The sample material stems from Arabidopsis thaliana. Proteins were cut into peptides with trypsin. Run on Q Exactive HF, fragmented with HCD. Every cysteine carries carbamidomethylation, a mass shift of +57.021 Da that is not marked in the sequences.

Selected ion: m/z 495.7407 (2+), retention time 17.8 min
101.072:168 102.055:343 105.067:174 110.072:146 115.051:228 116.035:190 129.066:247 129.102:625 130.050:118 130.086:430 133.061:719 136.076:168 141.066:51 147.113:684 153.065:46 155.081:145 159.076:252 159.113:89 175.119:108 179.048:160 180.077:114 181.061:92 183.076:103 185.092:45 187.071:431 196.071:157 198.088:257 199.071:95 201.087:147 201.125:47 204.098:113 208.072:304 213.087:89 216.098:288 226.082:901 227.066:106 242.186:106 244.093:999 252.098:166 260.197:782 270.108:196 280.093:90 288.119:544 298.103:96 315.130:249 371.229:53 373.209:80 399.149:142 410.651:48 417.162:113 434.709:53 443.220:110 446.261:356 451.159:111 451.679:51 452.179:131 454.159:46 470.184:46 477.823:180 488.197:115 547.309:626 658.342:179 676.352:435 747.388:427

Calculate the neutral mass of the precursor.
989.467 Da, which is the difference m/z − 1.00728 multiplied by 2.

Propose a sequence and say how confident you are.
1. [Formyl]-SQAETGEIK | highly likely

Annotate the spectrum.
244.093 b2; 226.082 b2-H2O; 260.197 y2; 147.113 y1; 547.309 y5; 129.102 y1-H2O; 288.119 internal ETG; 676.352 y6; 187.071 internal GE; 130.086 y1-NH3; 747.388 y7; 446.261 y4; 102.055 E immonium; 216.098 a2; 159.076 internal TG; 315.130 b3; 270.108 internal ETG-H2O; 116.035 b1; 658.342 y6-H2O; 101.072 Q immonium; 201.087 internal AE; 417.162 internal ETGE; 242.186 y2-H2O; 227.066 b2-NH3; 183.076 internal AE-H2O; 298.103 b3-NH3; 371.229 y3-H2O; 141.066 internal TG-H2O

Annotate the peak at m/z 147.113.
For m/z 147.113, the assignment is y1: the last residue (K), charge 1+.

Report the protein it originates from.
Ribulose bisphosphate carboxylase large chain (rbcL, O03042), residues 228 to 236.